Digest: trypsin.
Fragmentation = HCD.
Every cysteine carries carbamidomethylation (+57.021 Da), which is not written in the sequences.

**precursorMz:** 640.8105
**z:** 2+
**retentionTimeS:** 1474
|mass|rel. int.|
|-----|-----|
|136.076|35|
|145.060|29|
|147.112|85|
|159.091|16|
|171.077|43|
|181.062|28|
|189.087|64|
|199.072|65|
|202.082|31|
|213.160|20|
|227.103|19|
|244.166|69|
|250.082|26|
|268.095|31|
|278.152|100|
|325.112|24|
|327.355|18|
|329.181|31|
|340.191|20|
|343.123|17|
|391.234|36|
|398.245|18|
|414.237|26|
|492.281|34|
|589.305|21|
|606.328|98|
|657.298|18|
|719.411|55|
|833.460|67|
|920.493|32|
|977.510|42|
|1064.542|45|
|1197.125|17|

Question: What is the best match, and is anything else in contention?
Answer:
* ESSGSNINTLMK (prob. 99%)

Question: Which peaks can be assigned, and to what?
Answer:
| m/z | ion |
|---|---|
| 147.112 | y1 |
| 278.152 | y2 |
| 391.234 | y3 |
| 492.281 | y4 |
| 606.328 | y5 |
| 719.411 | y6 |
| 833.460 | y7 |
| 920.493 | y8 |
| 977.510 | y9 |
| 1064.542 | y10 |
| 589.305 | y5-NH3 |
| 199.072 | b2-H2O |
| 343.123 | b4-H2O |
| 189.087 | a2 |
| 145.060 | int(SG) |
| 202.082 | int(SN) |
| 329.181 | int(INT) |

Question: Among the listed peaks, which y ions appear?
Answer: y1, y2, y3, y4, y5, y6, y7, y8, y9 and y10.

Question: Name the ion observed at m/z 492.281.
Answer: m/z: 492.281 | Ion: y4 | Description: the last 4 residues (TLMK), charge 1+